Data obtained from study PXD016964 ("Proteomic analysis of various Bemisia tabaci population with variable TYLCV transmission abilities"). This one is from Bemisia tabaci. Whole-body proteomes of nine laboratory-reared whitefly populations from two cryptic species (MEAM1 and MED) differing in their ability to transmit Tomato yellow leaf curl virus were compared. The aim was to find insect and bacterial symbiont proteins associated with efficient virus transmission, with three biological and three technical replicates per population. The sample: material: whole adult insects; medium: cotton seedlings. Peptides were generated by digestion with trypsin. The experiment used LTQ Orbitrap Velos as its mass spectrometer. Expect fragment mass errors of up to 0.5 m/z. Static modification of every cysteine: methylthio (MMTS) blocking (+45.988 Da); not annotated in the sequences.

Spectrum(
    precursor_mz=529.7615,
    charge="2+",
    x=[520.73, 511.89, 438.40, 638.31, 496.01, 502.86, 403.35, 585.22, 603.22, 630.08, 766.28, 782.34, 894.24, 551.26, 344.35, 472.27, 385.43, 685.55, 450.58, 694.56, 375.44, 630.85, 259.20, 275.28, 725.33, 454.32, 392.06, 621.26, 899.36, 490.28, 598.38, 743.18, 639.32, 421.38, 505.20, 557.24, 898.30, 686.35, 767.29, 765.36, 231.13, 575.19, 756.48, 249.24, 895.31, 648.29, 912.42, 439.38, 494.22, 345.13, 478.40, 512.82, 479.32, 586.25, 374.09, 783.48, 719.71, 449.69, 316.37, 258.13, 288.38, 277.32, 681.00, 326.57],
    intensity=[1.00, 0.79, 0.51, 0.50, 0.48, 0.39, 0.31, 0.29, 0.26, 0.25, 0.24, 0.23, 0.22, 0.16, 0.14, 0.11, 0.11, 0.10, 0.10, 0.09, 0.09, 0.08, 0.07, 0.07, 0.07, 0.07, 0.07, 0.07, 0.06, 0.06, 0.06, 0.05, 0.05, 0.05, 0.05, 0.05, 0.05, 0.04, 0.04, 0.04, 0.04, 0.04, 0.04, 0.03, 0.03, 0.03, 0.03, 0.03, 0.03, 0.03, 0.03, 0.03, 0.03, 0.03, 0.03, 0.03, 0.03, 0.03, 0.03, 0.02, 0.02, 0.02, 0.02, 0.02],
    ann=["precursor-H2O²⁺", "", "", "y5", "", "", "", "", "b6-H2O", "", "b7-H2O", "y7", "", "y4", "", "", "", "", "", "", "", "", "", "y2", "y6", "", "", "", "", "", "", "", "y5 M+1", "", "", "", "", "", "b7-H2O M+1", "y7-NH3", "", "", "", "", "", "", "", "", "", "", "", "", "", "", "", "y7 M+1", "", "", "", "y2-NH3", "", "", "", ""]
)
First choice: EFGSSIYQK
Reliability: 0.99
Theoretical neutral mass: 1057.5080 Da
Precursor error: +0.4 ppm
Intensity explained: 33%
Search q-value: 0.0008
From protein: Voltage-dependent anion-selective channel (BEMITA_LOCUS10829, A0A9P0G139)
Protein's organism: Bemisia tabaci
Residues whose order the peaks leave open: E1-F2, I6-Y7, Q8-K9